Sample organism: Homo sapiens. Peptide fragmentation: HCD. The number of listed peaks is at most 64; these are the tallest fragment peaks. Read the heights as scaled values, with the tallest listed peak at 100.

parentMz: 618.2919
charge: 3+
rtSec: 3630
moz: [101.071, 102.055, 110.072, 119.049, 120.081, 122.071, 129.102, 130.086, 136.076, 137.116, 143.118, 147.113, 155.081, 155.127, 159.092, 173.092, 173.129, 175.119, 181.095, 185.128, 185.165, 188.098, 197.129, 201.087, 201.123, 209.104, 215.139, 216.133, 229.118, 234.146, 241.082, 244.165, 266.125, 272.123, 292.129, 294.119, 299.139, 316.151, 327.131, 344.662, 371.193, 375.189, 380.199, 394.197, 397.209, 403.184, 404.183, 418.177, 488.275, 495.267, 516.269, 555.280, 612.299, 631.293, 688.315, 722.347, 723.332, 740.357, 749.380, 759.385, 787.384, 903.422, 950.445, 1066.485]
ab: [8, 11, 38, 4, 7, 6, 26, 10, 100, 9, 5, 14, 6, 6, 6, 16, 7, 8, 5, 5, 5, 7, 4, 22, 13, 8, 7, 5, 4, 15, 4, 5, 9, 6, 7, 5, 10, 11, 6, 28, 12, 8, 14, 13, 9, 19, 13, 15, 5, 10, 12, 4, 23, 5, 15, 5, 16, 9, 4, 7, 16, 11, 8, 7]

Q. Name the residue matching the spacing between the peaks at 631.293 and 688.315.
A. The gap comes to 57.022. The residue that fits is glycine (G), residue mass 57.021.

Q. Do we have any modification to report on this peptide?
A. Yes. Present: deamidation on N6.

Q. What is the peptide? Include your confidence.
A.
#1 HAGHLN(+0.98)GVYYQGGTYSK | 99%

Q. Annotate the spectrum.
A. imm Q = 101.071, imm H = 110.072, y1-18 = 129.102, y1-17 = 130.086, imm Y = 136.076, y1 = 147.113, internal LN(+0.98)-28 = 201.123, b2 = 209.104, y2-18 = 216.133, internal LN(+0.98) = 229.118, y2 = 234.146, b3 = 266.125, internal N(+0.98)GV = 272.123, internal YQ = 292.129, internal YY-28 = 299.139, b6^2 = 316.151, internal YY = 327.131, b7^2 = 344.662, a4 = 375.189, b8^2 = 394.197, y3 = 397.209, b4 = 403.184, a5 = 488.275, b5 = 516.269, y5 = 555.280, y6 = 612.299, b6 = 631.293, b7 = 688.315, y7-18 = 722.347, y7-17 = 723.332, y7 = 740.357, b8 = 787.384, y8 = 903.422, b9 = 950.445, y9 = 1066.485

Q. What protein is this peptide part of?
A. Fibrinogen gamma chain (FGG, P02679), residues 366 to 382.